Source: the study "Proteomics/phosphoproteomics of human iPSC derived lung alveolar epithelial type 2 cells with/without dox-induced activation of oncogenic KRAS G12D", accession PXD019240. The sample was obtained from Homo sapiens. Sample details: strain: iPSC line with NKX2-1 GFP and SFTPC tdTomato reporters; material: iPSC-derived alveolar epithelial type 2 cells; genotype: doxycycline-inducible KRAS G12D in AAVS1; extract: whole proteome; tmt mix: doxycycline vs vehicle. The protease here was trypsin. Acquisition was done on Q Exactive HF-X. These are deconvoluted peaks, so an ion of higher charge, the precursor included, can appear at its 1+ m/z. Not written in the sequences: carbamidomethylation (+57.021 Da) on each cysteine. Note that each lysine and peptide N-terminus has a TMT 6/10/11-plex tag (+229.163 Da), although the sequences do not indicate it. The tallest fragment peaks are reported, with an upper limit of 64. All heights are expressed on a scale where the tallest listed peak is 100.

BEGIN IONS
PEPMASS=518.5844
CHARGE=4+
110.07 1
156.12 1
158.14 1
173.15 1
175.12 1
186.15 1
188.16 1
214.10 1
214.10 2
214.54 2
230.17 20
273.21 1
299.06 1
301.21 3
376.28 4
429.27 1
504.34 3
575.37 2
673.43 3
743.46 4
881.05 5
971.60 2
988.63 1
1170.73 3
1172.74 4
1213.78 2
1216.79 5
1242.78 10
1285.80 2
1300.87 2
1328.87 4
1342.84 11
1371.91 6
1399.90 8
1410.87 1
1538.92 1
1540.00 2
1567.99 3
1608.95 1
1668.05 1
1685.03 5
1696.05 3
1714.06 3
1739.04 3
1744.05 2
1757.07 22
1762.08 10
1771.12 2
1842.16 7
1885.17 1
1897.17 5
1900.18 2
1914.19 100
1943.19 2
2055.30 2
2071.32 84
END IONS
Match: AQKGQKAPAQK
Conf.: highly likely
Competing matches: none
Error: +0.0 ppm; Intensity explained: 41%; Backbone bonds with an ion: 9 of 10; Precursor neutral mass: 2070.308 Da; Residues whose order the peaks leave open: G4-Q5
Peaks accounted for: 376.28 = y1+; 504.34 = y2+; 575.37 = y3+; 743.46 = y5+; 1285.80 = y8+; 1771.12 = y10+; 301.21 = b1+; 429.27 = b2+; 971.60 = b5+; 1328.87 = b6+; 1399.90 = b7+; 1567.99 = b9+; 1696.05 = b10+; 273.21 = a1+; 1300.87 = a6+; 1371.91 = a7+; 1540.00 = a9+; 1668.05 = a10+; 2071.32 = precursor+; 230.17 = intact tag